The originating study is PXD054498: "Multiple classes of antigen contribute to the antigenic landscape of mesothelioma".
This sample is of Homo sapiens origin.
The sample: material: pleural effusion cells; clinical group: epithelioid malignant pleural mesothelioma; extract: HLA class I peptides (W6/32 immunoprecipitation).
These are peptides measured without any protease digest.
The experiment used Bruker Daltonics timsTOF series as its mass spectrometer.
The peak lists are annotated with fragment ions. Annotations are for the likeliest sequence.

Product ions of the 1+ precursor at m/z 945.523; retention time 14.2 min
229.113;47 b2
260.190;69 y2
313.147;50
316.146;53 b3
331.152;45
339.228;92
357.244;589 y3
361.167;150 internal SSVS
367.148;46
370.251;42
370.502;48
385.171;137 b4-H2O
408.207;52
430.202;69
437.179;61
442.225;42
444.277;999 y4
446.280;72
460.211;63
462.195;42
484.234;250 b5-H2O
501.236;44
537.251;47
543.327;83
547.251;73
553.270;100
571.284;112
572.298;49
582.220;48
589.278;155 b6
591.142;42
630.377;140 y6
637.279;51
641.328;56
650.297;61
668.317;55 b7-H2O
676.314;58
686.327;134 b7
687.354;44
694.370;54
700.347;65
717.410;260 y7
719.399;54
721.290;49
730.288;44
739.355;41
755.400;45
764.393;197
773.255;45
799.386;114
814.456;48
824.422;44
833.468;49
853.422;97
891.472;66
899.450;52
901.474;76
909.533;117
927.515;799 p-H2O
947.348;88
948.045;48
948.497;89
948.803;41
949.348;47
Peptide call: EVSSVSPLK (99%)
Mods: none; Formula: C41H72N10O15; Calculated monoisotopic mass: 944.5179 Da; Intensity explained: 55%; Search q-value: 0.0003; Source protein: Serine/threonine-protein phosphatase 4 regulatory subunit 2 (PPP4R2, Q9NY27); Location: 221-229